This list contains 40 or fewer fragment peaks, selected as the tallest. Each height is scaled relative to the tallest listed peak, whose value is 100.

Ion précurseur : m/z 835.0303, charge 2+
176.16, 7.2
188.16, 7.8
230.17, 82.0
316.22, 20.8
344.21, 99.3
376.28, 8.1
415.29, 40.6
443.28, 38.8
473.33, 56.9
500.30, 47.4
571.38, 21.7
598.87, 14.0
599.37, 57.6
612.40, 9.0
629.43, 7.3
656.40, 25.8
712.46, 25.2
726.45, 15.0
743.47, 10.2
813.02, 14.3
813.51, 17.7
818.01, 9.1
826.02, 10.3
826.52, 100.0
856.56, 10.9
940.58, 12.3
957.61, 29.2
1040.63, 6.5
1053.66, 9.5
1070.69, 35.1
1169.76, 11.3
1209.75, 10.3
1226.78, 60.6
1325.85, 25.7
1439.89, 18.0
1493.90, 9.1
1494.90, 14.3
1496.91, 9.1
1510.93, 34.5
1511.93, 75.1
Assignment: (+229.16)-NVGVITLNRPK(+229.16) (high, 99%)
Modified residues: a TMT 6/10/11-plex tag on the N-terminus and a TMT 6/10/11-plex tag on K11; Elemental formula: C69[13C]8H135N19[15N]2O19; Monoisotopic mass: 1668.0452 Da; Protein match: Probable enoyl-CoA hydratase, mitochondrial (Echs1, Q7JR58); Position in protein: 51-61; Observed mass: 1668.046 Da
Marked peaks: 230.17 whole tag | 316.22 a1 | 344.21 b1 | 376.28 y1 | 415.29 a2 | 443.28 b2 | 473.33 y2 | 500.30 b3 | 571.38 a4 | 598.87 b9²⁺ | 599.37 b4 | 612.40 y3-NH3 | 629.43 y3 | 712.46 b5 | 726.45 y4-NH3 | 743.47 y4 | 813.51 b6 | 826.02 parent-H2O²⁺ | 826.52 parent-NH3²⁺ | 856.56 y5 | 940.58 y6-NH3 | 957.61 y6 | 1040.63 b8 | 1053.66 y7-NH3 | 1070.69 y7 | 1169.76 y8 | 1209.75 y9-NH3 | 1226.78 y9 | 1325.85 y10

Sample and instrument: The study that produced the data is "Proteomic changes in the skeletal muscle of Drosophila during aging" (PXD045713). The sample was prepared from Drosophila melanogaster. Sample conditions: run type: fraction series; strain: w1118; material: thorax (skeletal muscle), male; mixed conditions: age 1 week and 8 weeks; fraction: 8. enzyme=trypsin. Tandem mass spectra were obtained on Orbitrap Fusion by means of HCD fragmentation.